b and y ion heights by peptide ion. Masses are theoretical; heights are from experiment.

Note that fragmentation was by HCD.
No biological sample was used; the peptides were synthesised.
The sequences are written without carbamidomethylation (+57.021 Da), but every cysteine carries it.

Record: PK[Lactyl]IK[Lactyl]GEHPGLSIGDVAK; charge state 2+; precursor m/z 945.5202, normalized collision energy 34
147.113 173 y1
218.150 206 y2
298.176 999 b2
317.218 201 y3
411.260 444 b3
489.267 224 y5
544.790 45 b9²⁺
601.332 63 b10²⁺
602.351 71 y6
611.376 234 b4
640.336 165 y13²⁺
644.848 82 b11²⁺
668.398 34 b5
689.383 171 y7
701.390 25 b12²⁺
729.901 30 b13²⁺
740.394 70 y14²⁺
787.415 636 b14²⁺
796.936 66 y15²⁺
797.440 258 b6
802.467 28 y8
836.949 118 b15²⁺
859.488 128 y9
872.467 66 b16²⁺
896.994 119 y16²⁺
934.499 565 b7
956.541 958 y10
1031.552 42 b8
1088.573 29 b9
1093.600 167 y11
1201.658 102 b10
1222.643 42 y12
1279.664 388 y13
1288.690 66 b11
1401.774 48 b12
1458.795 29 b13
1479.780 333 y14
1573.822 169 b14
1592.864 244 y15
1672.891 48 b15
1743.928 28 b16

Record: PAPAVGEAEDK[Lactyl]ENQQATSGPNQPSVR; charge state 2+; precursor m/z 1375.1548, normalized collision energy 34
169.097 999 b2
175.119 715 y1
337.187 578 b4
458.272 709 y4
797.426 632 y7
854.448 748 y8
941.480 461 y9
1113.565 954 y11

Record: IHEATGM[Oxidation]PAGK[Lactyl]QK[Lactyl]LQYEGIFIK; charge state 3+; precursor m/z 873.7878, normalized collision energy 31
147.113 875 y1
204.136 93 y3²⁺
226.119 218 b4²⁺
251.150 398 b2
260.197 306 y2
276.642 20 b5²⁺
305.153 74 b6²⁺
378.671 224 b7²⁺
380.193 325 b3
407.265 832 y3
427.197 291 b8²⁺
451.230 211 b4
462.716 81 b9²⁺
491.227 105 b10²⁺
520.349 50 y4
552.278 355 b5
577.371 416 y5
591.285 332 b11²⁺
609.299 509 b6
706.413 678 y6
755.372 440 b13²⁺
756.334 999 b7
811.914 55 b14²⁺
819.959 108 y12²⁺
869.477 786 y7
875.943 25 b15²⁺
924.424 157 b9
932.514 82 y15²⁺
957.475 76 b16²⁺
981.446 462 b10
997.535 716 y8
1050.507 94 b18²⁺
1110.619 785 y9
1180.583 143 b20²⁺
1181.562 262 b11
1253.636 135 y21²⁺
1309.620 217 b12
1310.735 275 y10
1438.794 84 y11
1509.737 45 b13
1622.821 26 b14
1638.910 10 y12
1695.932 28 y13

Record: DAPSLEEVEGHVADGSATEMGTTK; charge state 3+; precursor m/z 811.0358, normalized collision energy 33
147.113 379 y1
187.071 165 b2
248.160 191 y2
406.230 260 y4
537.270 173 y5
731.336 302 y15²⁺
767.360 251 y7
838.398 203 y8
909.912 424 y18²⁺
974.434 402 y19²⁺
982.451 522 y10
1074.492 481 y21²⁺
1097.478 449 y11
1123.018 154 y22²⁺
1168.515 999 y12
1267.583 422 y13

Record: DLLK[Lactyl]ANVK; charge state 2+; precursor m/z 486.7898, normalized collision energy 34
147.113 429 y1
216.134 31 y4²⁺
229.118 501 b2
246.181 84 y2
307.181 27 b5²⁺
316.192 36 y5²⁺
342.202 46 b3
360.224 145 y3
372.734 190 y6²⁺
431.261 656 y4
631.377 999 y5
744.461 706 y6

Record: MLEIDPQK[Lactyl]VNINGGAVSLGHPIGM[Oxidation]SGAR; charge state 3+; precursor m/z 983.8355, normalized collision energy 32
175.119 357 y1
245.132 791 b2
269.126 54 y5²⁺
303.178 77 y3
354.179 47 y7²⁺
374.174 999 b3
390.210 174 y4
487.258 65 b4
499.745 37 y10²⁺
594.266 193 y6
599.803 27 y12²⁺
602.285 175 b5
620.816 15 b10²⁺
649.338 18 y13²⁺
699.338 23 b6
734.379 69 b12²⁺
741.878 82 y16²⁺
791.401 15 b14²⁺
798.899 253 y17²⁺
804.403 795 y8
827.397 11 b7
855.441 106 y18²⁺
912.463 349 y19²⁺
941.462 126 y9
961.997 253 y20²⁺
976.512 13 b18²⁺
998.484 297 y10
1027.513 104 b8
1062.055 89 y21²⁺
1126.084 78 y22²⁺
1126.581 81 b9
1174.611 427 y23²⁺
1178.620 24 b22²⁺
1198.600 247 y12
1232.124 39 y24²⁺
1288.666 67 y25²⁺
1297.668 168 y13
1353.708 73 b11
1368.705 76 y14
1409.729 88 y27²⁺
1425.727 7 y15
1467.751 17 b12
1482.748 59 y16
1581.794 13 b14
1709.875 54 y18
1823.918 61 y19
1922.986 17 y20

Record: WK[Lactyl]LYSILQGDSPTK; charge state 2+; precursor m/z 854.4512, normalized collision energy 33
147.113 184 y1
248.160 60 y2
345.213 149 y3
387.203 742 b2
432.245 349 y4
500.287 532 b3
604.294 341 y6
732.352 167 y7
845.436 441 y8
958.520 221 y9
1045.552 513 y10
1208.616 712 y11
1321.700 999 y12
1521.816 109 y13

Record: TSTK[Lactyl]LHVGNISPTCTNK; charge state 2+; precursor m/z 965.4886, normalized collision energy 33
147.113 303 y1
189.087 186 b2
261.156 606 y2
362.203 427 y3
490.251 393 b4
562.309 109 b10²⁺
603.335 224 b5
740.394 999 b6
839.462 831 b7
896.484 181 b8
1010.527 467 b9
1091.515 262 y10
1123.611 460 b10
1210.643 502 b11
1408.743 121 b13
1669.821 129 b15

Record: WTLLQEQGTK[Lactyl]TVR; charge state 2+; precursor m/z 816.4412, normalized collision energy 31
175.119 985 y1
274.187 39 y2
288.134 573 b2
375.235 287 y3
401.218 485 b3
431.243 100 y7²⁺
514.302 492 b4
559.794 57 y9²⁺
575.351 240 y4
616.336 92 y10²⁺
642.361 36 b5
733.420 596 y6
861.479 343 y7
990.521 939 y8
1118.580 999 y9
1231.664 696 y10
1344.748 291 y11
1358.695 60 b11
1445.796 73 y12

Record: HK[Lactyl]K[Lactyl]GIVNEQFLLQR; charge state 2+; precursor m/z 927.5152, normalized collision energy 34
175.119 456 y1
338.182 992 b2
416.262 112 y3
529.346 83 y4
538.298 112 b3
595.320 85 b4
676.414 93 y5
708.404 93 b5
804.473 106 y6
1047.558 248 y8
1146.627 337 y9
1259.711 109 y10
1316.732 809 y11
1516.848 999 y12
1716.964 149 y13

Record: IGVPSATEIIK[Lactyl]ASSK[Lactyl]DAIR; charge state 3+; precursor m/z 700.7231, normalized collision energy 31
171.113 347 b2
175.119 851 y1
270.181 237 b3
288.203 937 y2
337.695 49 y5²⁺
359.240 167 y3
381.211 151 y6²⁺
454.266 59 b5
460.246 93 y8²⁺
474.267 140 y4
525.303 141 b6
560.304 112 y9²⁺
616.846 33 y10²⁺
626.351 36 b7
674.383 349 y5
755.393 198 b8
761.415 675 y6
848.447 999 y7
867.468 22 y15²⁺
868.477 306 b9
871.465 50 b16²⁺
906.983 24 b17²⁺
915.994 87 y16²⁺
919.484 906 y8
981.562 151 b10
1119.600 370 y9
1181.678 28 b11
1232.684 119 y10
1252.715 7 b12
1339.747 18 b13
1345.769 70 y11
1474.811 7 y12

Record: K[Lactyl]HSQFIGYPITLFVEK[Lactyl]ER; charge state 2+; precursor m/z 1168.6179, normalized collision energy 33
175.119 100 y1
338.182 999 b2
425.214 161 b3
504.278 97 y3
553.273 142 b4
633.320 43 y4
700.341 250 b5
732.389 50 y5
813.425 132 b6
870.447 68 b7
879.457 94 y6
992.541 53 y7
1033.510 121 b8
1068.560 17 y17²⁺
1093.589 98 y8
1206.673 28 y9
1303.726 771 y10
1466.789 137 y11
1523.810 584 y12
1636.895 218 y13
1783.963 124 y14
1912.021 50 y15
1999.053 149 y16

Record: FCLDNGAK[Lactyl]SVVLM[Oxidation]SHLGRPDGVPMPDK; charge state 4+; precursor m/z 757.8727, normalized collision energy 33
147.113 271 y1
180.100 12 y3²⁺
262.140 76 y2
359.193 999 y3
490.233 76 y4
502.589 20 y14³⁺
556.282 29 y10²⁺
584.793 162 y11²⁺
587.286 594 y5
589.296 111 y16³⁺
622.318 72 y17³⁺
641.335 100 y12²⁺
655.341 35 y18³⁺
684.352 135 y19³⁺
686.354 32 y6
707.282 54 b6
709.864 103 y13²⁺
743.376 270 y7
751.057 155 y20³⁺
753.380 285 y14²⁺
774.736 73 y21³⁺
793.743 70 y22³⁺
826.898 320 y15²⁺
831.758 62 y23³⁺
858.403 36 y8
870.100 54 y24³⁺
883.440 573 y16²⁺
907.795 44 y25³⁺
932.974 719 y17²⁺
955.455 155 y9
982.508 327 y18²⁺
1026.024 921 y19²⁺
1086.040 41 b19²⁺
1111.556 27 y10
1126.082 370 y20²⁺
1161.601 83 y21²⁺
1168.578 154 y11
1190.112 104 y22²⁺
1281.662 81 y12
1304.646 45 y24²⁺
1418.721 44 y13
1505.753 56 y14

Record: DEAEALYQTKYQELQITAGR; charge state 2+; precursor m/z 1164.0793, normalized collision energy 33
175.119 476 y1
232.140 321 y2
303.178 321 y3
404.225 999 y4
517.309 391 y5
645.368 316 y6
758.452 439 y7
887.495 260 y8